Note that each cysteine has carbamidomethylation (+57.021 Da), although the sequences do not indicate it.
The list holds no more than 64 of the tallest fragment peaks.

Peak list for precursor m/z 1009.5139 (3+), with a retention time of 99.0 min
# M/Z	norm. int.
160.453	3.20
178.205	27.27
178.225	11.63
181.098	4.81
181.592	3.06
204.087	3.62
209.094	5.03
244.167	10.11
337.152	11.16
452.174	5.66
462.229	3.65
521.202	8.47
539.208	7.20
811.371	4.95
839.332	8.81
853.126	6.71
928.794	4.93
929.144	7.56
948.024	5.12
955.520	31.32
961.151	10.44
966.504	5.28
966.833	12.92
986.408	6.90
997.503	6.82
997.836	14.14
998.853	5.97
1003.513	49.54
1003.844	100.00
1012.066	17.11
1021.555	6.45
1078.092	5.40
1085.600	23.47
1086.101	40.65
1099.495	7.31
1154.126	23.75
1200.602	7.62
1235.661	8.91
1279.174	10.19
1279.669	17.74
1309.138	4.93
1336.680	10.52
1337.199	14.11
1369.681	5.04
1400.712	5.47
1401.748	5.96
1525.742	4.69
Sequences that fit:
1. EPQDSYHFLPFSLPHRRPHFFFPK 90%
Modifications: none
Bond coverage: 10 of 23
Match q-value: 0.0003
Source protein: Clusterin (CLU, A0A5F7ZJ02)
Protein positions: 239-262
Protein's organism: Macaca mulatta
Peaks accounted for:
| m/z | ion |
|---|---|
| 209.094 | b2-18 |
| 244.167 | y2 |
| 337.152 | b3-18 |
| 452.174 | b4-18 |
| 539.208 | b5-18 |
| 839.332 | b7-18 |
| 955.520 | y15(2+) |
| 966.504 | y23(3+) |
| 966.833 | y23(3+) 13C |
| 986.408 | b8-18 |
| 1003.513 | parent-18(3+) |
| 1003.844 | parent-17(3+) |
| 1012.066 | y16(2+) |
| 1085.600 | y17(2+) |
| 1086.101 | y17(2+) 13C |
| 1099.495 | b9-18 |
| 1154.126 | y18(2+) |
| 1235.661 | y19(2+) |
| 1279.174 | y20(2+) |
| 1279.669 | y20(2+) 13C |
| 1336.680 | y21(2+) |
| 1400.712 | y22(2+) |

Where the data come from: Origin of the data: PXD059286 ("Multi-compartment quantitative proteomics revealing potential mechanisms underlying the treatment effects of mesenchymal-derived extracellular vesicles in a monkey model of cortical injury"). Species sampled: Macaca mulatta. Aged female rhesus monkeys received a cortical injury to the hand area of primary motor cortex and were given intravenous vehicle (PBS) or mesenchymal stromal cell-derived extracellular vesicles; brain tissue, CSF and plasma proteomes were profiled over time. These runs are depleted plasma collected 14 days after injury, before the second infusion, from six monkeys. Sample details: material: depleted plasma; health: cortical injury of primary motor cortex; time: 14 days after injury (before second infusion). The peptides come from proteins digested with trypsin. Instrument: Orbitrap Fusion Lumos (fragmentation by HCD).